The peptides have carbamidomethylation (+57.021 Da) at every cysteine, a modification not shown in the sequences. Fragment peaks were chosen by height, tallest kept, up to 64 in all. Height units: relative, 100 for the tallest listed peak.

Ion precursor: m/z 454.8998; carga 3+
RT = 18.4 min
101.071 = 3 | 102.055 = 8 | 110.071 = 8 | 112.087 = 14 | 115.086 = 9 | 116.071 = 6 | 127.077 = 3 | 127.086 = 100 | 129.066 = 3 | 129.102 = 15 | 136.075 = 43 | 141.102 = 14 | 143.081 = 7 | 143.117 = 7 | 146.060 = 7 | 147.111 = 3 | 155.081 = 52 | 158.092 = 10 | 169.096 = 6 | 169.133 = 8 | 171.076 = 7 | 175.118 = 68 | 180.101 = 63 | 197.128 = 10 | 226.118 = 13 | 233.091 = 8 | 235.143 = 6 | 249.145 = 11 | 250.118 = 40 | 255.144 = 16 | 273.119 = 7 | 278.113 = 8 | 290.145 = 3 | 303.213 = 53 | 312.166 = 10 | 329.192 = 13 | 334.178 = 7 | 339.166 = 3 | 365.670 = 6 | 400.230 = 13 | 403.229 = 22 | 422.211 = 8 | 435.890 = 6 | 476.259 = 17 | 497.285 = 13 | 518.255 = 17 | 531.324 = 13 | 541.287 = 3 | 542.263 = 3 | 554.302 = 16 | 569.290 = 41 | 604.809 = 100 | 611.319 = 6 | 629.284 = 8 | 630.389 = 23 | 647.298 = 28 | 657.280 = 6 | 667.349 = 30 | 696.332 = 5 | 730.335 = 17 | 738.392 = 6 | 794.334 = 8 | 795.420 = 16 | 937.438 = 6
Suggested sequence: GPAGERGAP(+15.99)GPAGPR (strong)
Elemental formula: C56H91N21O19
Mass error: -1.8 ppm
Share of listed intensity explained: 55%
Cleavages seen: 11 of 14
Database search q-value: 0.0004
Annotation:
- 175.118: y1 +R
- 329.192: y3 +GP
- 400.230: y4 +A
- 497.285: y5 +P
- 249.145: y5++
- 554.302: y6 +G
- 667.349: y7 +P(+15.99)
- 334.178: y7++
- 738.392: y8 +A
- 476.259: y10++ +RG
- 569.290: y12++ +GE
- 604.809: y13++ +A
- 435.890: y14+++ +P
- 155.081: b2 +GP
- 226.118: b3 +A
- 696.332: b8
- 158.092: y1-NH3
- 255.144: y2-NH3
- 312.166: y3-NH3
- 127.086: a2
- 101.071: internal AG-CO
- 129.066: internal AG
- 141.102: internal PA-CO
- 143.081: internal P(+15.99)G-CO
- 169.096: internal PA
- 171.076: internal P(+15.99)G
- 339.166: internal AP(+15.99)GP
- 102.055: imm(E)
- 112.087: imm(R-NH3)

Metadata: The sample comes from Homo sapiens. Sample conditions: material: normal palmar fascia explant tissue; clinical group: normal (carpal tunnel surgery control). Protein cleavage by trypsin. The mass spectrometer was Q Exactive.